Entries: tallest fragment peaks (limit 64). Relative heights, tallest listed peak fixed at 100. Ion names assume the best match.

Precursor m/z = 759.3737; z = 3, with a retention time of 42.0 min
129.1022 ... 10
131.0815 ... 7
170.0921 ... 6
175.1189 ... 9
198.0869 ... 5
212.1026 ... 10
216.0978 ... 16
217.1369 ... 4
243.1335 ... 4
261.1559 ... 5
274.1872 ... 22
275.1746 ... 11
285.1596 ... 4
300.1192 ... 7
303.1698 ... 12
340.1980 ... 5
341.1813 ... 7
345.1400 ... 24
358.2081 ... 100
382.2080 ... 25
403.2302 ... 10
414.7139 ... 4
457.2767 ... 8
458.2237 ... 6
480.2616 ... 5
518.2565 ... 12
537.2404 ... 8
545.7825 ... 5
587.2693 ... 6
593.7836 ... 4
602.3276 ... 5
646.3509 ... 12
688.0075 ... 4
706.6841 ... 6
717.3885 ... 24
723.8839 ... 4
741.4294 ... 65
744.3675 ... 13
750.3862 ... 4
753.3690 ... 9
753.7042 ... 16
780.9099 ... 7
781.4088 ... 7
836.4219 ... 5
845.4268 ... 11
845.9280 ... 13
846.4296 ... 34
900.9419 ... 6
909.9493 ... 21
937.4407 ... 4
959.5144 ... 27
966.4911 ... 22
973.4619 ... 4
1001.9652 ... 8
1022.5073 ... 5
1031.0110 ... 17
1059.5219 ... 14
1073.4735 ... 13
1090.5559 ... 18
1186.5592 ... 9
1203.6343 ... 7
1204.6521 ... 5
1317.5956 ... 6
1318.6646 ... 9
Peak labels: 175.12 y1+ +R; 274.19 y2+ +V; 403.23 y3+ +E; 518.26 y4+ +D; 646.35 y5+ +K; 717.39 y6+ +A; 846.43 y7+ +E; 959.51 y8+ +L; 480.26 y8++; 1090.56 y9+ +M; 545.78 y9++; 1203.63 y10+ +I; 602.33 y10++; 1318.66 y11+ +D; 723.88 y12++ +K; 780.91 y13++ +N; 845.43 y14++ +E; 909.95 y15++ +E; 966.49 y16++ +L; 1031.01 y17++ +E; 1059.52 y18++ +G; 706.68 y18+++; 216.10 b2+ +[Carbamidomethyl]-TG; 345.14 b3+ +E; 458.22 b4+ +L; 587.27 b5+ +E; 1073.47 b9+; 537.24 b9++; 1186.56 b10+ +I; 593.78 b10++; 1317.60 b11+ +M; 937.44 b16++; 1001.97 b17++ +E; 414.71 y7-H2O++; 836.42 y14-H2O++; 900.94 y15-H2O++; 1022.51 y17-NH3++; 198.09 b2-H2O+; 131.08 a1+; 753.37 parent-H2O+++; 753.70 parent-NH3+++; 243.13 internal EL; 781.41 y13++ M+1; 845.93 y14++ M+1
Likeliest peptide: [Carbamidomethyl]-TGELEENKDIMLEAKDEVR (85%); alternatively other (15%)
PTMs: carbamidomethylation on the N-terminus
Elemental formula: C94H158N26O37S
Calculated monoisotopic mass: 2275.1002 Da
Precursor error: -0.4 ppm
Matched intensity: 61%
Cleavages seen: 18 of 18
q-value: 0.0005
Order taken from the database: none

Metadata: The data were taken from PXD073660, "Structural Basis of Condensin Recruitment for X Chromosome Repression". The sample derives from Caenorhabditis elegans. The sample: treatment: BS3 cross-linking; dose: 0.5 mM BS3; extract: in-gel trypsin digest of cross-linked bands. Proteolysis was carried out with trypsin. Acquisition instrument: Orbitrap Ascend.